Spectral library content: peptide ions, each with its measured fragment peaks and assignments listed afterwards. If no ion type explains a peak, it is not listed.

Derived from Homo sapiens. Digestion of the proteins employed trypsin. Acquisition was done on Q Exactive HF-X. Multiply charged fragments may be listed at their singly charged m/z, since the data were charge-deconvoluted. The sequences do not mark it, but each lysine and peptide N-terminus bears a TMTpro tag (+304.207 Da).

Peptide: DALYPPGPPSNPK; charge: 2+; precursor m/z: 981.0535
136.076	22	imm(Y)
155.082	40	int PG
252.134	51	int PPG
305.214	118	intact tag
349.187	30	int PPGP
396.188	36	int PPSN
420.242	265	b1
451.321	135	y1
463.284	50	a2
491.279	422	b2
533.272	51	int PPGPPS
548.374	654	y2
550.262	28	int PGPPSN
576.368	156	a3
586.354	24	b3-H2O
604.364	785	b3
662.417	70	y3
739.432	239	a4
767.427	634	b4
846.503	118	y5
864.480	45	b5
943.555	421	y6
983.554	20	y7-NH3
1000.577	257	y7
1018.550	51	b7
1097.629	292	y8
1176.665	36	y9-H2O
1194.682	999	y9
1357.744	30	y10
Assignment confidence: 0.99

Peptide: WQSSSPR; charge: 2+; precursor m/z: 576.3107
112.087	143	imm(R-NH3)
158.093	144	y1-NH3
159.092	74	imm(W)
175.119	455	y1
255.145	368	y2-NH3
272.172	187	y2
305.214	179	intact tag
359.204	47	y3
446.237	64	y4
463.299	75	a1
491.295	85	b1
619.353	84	b2
661.326	94	y6
706.385	86	b3
793.420	48	b4
852.456	61	a5
862.440	61	b5-H2O
880.450	64	b5
1151.611	999	parent
Assignment confidence: 0.99

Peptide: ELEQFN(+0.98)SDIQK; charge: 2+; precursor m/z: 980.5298
120.081	77	imm(F)
305.215	531	intact tag
406.263	281	a1
434.258	687	b1
451.321	999	y1
519.349	71	a2
547.344	237	b2
562.354	84	y2-NH3
579.380	322	y2
648.391	109	a3
676.386	481	b3
692.465	360	y3
776.449	79	a4
804.445	377	b4
807.492	102	y4
894.525	351	y5
923.518	74	a5
951.519	100	b5
1009.549	162	y6
1066.540	432	b6
1153.570	62	b7
1156.615	156	y7
1250.590	70	b8-H2O
1268.599	677	b8
1284.681	90	y8
1381.682	197	b9
1509.742	63	b10
1510.733	80	b10 M+1
1960.048	532	parent
Assignment confidence: 0.99

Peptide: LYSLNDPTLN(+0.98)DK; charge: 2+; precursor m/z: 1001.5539
136.076	38	imm(Y)
201.124	33	int SL
305.215	446	intact tag
390.304	286	a1
418.299	788	b1
427.219	50	int DPTL
451.321	683	y1
542.246	84	int PTLN(+0.98)D
553.368	66	a2
566.348	381	y2
581.364	385	b2
640.402	53	a3
650.384	79	b3-H2O
668.396	342	b3
681.375	228	y3
753.485	78	a4
763.469	58	b4-H2O
781.480	155	b4
794.461	127	y4
895.520	206	b5
974.552	108	y6-H2O
992.561	999	y6
1010.550	889	b6
1208.648	35	b8
1221.630	97	y8
1321.734	47	b9
1421.746	62	y10
1436.761	71	b10
1551.785	37	b11
1584.813	48	y11
Assignment confidence: 0.99